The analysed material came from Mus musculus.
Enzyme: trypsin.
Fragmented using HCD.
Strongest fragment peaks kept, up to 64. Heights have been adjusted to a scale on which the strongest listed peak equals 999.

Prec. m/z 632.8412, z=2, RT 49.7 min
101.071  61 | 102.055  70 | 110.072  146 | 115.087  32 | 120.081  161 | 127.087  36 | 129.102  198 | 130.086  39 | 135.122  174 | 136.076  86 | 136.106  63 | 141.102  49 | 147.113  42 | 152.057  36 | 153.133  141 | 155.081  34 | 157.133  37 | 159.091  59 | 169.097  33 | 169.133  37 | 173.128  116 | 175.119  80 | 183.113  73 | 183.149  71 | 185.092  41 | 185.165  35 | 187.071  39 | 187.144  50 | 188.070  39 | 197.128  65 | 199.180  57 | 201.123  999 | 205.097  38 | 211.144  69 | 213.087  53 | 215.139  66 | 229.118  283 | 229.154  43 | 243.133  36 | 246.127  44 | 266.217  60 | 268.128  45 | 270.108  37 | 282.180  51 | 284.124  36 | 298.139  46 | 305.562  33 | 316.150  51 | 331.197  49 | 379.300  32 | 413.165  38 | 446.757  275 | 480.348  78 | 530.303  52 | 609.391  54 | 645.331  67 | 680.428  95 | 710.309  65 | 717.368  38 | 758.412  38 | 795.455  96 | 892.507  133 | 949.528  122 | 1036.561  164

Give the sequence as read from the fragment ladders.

Precursor at m/z 632.8412 and 2+, hence neutral mass 1263.668 Da.

Starting from water plus a proton (19.018), the y series reads from the C-terminus:
y1 153.133: +134.115 = K(+6.02)
y2 266.217: +113.084 = L/I
y3 379.300: +113.083 = L/I
y4 480.348: +101.048 = T
y5 609.391: +129.043 = E
y6 680.428: +71.037 = A
y7 795.455: +115.027 = D
y8 892.507: +97.052 = P
y9 949.528: +57.021 = G
y10 1036.561: +87.033 = S
Subtract the last y ion from the whole peptide (MH+): 228.11 = a mass that would fit D + L/I, or E + V

The b ladder begins at 1.007 (a proton) and is read from the N-terminus:
b2 229.118: +228.111 = a mass that would fit D + L/I, or E + V, or M + P
b3 316.150: +87.032 = S

Sequence with mass gaps: [228.111]SGPDAETLLK(+6). Mass does not tell L from I, so L stands for either.

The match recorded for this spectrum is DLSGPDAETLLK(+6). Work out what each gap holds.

228.111 Da is DL, whose residues add up to 228.111.
Whole peptide: calculated 1263.665 Da, measured 1263.668.

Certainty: very high, 99%
Annotated peaks:
102.055	immonium E
127.087	internal GP-CO
135.122	y1-H2O
136.106	y1-NH3
153.133	y1
155.081	internal GP
185.092	internal PD-CO
187.071	internal DA
187.144	internal TL-CO
197.128	internal TL-H2O
201.123	a2
213.087	internal PD
215.139	internal TL
229.118	b2
266.217	y2
270.108	internal GPD
284.124	internal PDA
298.139	b3-H2O
316.150	b3
379.300	y3
413.165	internal PDAE
446.757	y8^2
480.348	y4
609.391	y5
680.428	y6
795.455	y7
892.507	y8
949.528	y9
1036.561	y10